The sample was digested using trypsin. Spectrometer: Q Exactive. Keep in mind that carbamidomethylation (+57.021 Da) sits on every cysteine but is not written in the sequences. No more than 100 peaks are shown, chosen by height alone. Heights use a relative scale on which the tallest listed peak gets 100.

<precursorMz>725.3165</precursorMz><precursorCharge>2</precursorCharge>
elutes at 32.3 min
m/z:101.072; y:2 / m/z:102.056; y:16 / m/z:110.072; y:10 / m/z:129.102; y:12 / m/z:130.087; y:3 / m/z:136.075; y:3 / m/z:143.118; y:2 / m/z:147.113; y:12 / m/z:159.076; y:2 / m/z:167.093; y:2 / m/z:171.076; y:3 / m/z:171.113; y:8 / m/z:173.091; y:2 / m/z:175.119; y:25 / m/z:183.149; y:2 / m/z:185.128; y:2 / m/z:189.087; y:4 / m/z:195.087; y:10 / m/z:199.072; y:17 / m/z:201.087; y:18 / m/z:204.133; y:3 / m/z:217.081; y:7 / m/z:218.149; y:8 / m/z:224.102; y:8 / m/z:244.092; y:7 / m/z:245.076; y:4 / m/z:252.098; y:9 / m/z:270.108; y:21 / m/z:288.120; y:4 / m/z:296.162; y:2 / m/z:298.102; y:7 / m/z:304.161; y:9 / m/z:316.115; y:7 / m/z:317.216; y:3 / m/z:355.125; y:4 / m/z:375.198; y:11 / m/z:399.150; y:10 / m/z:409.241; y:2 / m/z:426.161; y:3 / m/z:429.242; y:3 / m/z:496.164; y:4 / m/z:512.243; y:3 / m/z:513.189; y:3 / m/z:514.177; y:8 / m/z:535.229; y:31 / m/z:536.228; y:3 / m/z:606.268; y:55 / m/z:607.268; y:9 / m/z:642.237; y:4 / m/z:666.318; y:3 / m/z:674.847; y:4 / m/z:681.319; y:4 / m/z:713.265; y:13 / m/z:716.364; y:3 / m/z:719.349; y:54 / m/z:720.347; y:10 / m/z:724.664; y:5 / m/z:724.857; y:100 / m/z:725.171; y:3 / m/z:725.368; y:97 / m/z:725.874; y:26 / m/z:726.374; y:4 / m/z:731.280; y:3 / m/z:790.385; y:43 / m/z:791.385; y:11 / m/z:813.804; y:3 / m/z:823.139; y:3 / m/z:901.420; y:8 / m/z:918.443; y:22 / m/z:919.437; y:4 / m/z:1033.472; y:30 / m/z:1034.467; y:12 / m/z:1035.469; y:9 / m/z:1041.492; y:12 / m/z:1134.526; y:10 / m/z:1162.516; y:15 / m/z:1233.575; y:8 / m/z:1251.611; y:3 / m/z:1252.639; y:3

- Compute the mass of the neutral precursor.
  1448.618 Da; that is (m/z − 1.00728) times 2.

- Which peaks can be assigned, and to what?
  - 175.119: y1
- 304.161: y2
- 375.198: y3
- 535.229: y4
- 606.268: y5
- 719.349: y6
- 790.385: y7
- 918.443: y8
- 1033.472: y9
- 1162.516: y10
- 217.081: b2
- 288.120: b3
- 731.280: b7
- 901.420: y8-NH3
- 199.072: b2-H2O
- 270.108: b3-H2O
- 399.150: b4-H2O
- 514.177: b5-H2O
- 642.237: b6-H2O
- 713.265: b7-H2O
- 102.056: a1
- 189.087: a2
- 159.076: int. SA
- 173.091: int. AE-CO
- 185.128: int. AL
- 201.087: int. AE
- 244.092: int. DQ
- 245.076: int. ED
- 298.102: int. AED-H2O
- 316.115: int. AED
- 101.072: Q immonium
- 536.228: y4 13C
- 607.268: y5 13C
- 720.347: y6 13C
- 791.385: y7 13C
- 1034.467: y9 13C
- 1035.469: y9 13C2

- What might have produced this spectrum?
  1. ESAEDQALACAER | 0.99

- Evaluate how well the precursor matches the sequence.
  Since the calculated m/z is 725.3174, the error works out to -1.2 ppm.

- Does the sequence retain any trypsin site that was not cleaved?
  No, none.